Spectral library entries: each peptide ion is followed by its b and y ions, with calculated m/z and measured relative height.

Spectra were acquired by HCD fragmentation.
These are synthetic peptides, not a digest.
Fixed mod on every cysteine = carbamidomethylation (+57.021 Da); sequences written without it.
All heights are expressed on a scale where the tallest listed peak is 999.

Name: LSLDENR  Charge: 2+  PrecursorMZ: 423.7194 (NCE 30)
175.119|89 "y1"
201.123|217 "b2"
289.162|123 "y2"
323.661|26 "y5^2"
418.204|296 "y3"
533.231|531 "y4"
646.315|734 "y5"
733.348|999 "y6"

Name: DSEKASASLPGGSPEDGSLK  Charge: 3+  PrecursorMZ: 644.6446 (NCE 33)
147.113|103 "y1"
260.197|32 "y2"
373.190|64 "y7^2"
404.250|94 "y4"
460.204|29 "b4"
519.277|52 "y5"
522.254|999 "y11^2"
531.241|52 "b5"
618.273|44 "b6"
689.310|49 "b7"
745.373|383 "y7"
776.342|166 "b8"
832.405|61 "y8"
889.426|295 "y9"
946.448|405 "y10"
1043.500|320 "y11"

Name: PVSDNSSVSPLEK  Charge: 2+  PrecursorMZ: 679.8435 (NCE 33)
147.113|140 "y1"
197.128|620 "b2"
276.155|237 "y2"
284.160|197 "b3"
389.239|71 "y3"
399.187|179 "b4"
486.292|999 "y4"
513.230|51 "b5"
573.324|593 "y5"
581.783|4 "y11^2"
600.262|44 "b6"
631.317|5 "y12^2"
672.393|131 "y6"
687.294|46 "b7"
759.425|200 "y7"
786.363|26 "b8"
846.457|214 "y8"
873.395|58 "b9"
960.500|208 "y9"
970.448|12 "b10"
1075.527|160 "y10"
1083.532|15 "b11"
1162.559|963 "y11"
1212.574|5 "b12"
1261.627|177 "y12"

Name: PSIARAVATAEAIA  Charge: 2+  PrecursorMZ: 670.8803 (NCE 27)
185.092|13 "b2"
203.139|105 "y2"
274.176|20 "y3"
298.176|9 "b3"
369.213|6 "b4"
383.732|7 "b8^2"
403.219|9 "y4"
434.256|42 "b9^2"
469.775|76 "b10^2"
534.296|669 "b11^2"
569.814|999 "b12^2"
596.352|8 "b6"
626.356|98 "b13^2"
646.341|6 "y7"
695.420|69 "b7"
766.457|71 "b8"
867.505|50 "b9"
938.542|50 "b10"
1067.584|95 "b11"
1138.621|368 "b12"
1243.700|11 "y13"

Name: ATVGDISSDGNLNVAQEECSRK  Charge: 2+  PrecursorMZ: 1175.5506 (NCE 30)
173.092|109 "b2"
303.214|82 "y2"
329.182|85 "b4"
390.246|122 "y3"
444.209|618 "b5"
550.277|288 "y4"
557.293|200 "b6"
679.319|276 "y5"
752.862|103 "y13^2"
808.362|378 "y6"
810.376|63 "y14^2"
846.384|129 "b9"
853.892|63 "y15^2"
897.408|253 "y16^2"
936.420|472 "y7"
953.950|380 "y17^2"
1007.457|999 "y8"
1011.463|113 "y18^2"
1017.448|145 "b11"
1039.974|253 "y19^2"
1089.508|236 "y20^2"
1106.526|342 "y9"
1130.532|208 "b12"
1140.032|67 "y21^2"
1220.569|575 "y10"
1333.653|234 "y11"
1343.644|96 "b14"
1447.696|125 "y12"
1504.717|556 "y13"
1619.744|130 "y14"
1706.776|254 "y15"
1793.808|442 "y16"